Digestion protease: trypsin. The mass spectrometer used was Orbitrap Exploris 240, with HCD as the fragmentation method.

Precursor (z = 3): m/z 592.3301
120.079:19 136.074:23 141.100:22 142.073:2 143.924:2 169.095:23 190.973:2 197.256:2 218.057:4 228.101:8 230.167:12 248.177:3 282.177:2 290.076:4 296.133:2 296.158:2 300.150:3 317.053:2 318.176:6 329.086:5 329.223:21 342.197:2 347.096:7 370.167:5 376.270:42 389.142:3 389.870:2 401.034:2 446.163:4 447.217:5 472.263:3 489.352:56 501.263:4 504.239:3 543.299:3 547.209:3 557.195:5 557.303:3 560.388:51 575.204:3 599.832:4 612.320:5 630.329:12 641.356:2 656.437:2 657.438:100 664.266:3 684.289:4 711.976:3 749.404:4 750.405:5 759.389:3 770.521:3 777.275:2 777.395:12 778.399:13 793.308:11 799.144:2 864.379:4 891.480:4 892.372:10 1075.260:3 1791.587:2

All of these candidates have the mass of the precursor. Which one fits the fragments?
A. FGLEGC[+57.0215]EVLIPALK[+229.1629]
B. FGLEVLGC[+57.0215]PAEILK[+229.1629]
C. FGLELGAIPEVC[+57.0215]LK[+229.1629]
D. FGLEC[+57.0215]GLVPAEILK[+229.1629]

A
Matched b and y fragment ions: 12 for A, 4 for B, 4 for C and 5 for D.

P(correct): 0.99
Marked peaks: 657.438 -> y4; 489.352 -> y2; 560.388 -> y3; 376.270 -> y1; 169.095 -> PA internal; 141.100 -> PA-CO internal; 329.223 -> y4^2+; 120.079 -> imm. F; 230.167 -> tag ion; 793.308 -> b7; 892.372 -> b8; 347.096 -> EGC[+57.0215] internal; 318.176 -> b3; 447.217 -> b4; 329.086 -> EGC[+57.0215]-H2O internal; 864.379 -> a8; 290.076 -> C[+57.0215]E internal; 218.057 -> GC[+57.0215] internal; 446.163 -> GC[+57.0215]EV internal; 504.239 -> b5; 389.142 -> C[+57.0215]EV internal; 770.521 -> y5; 664.266 -> b6; 300.150 -> GLE internal; 282.177 -> IPA internal; 342.197 -> EVL internal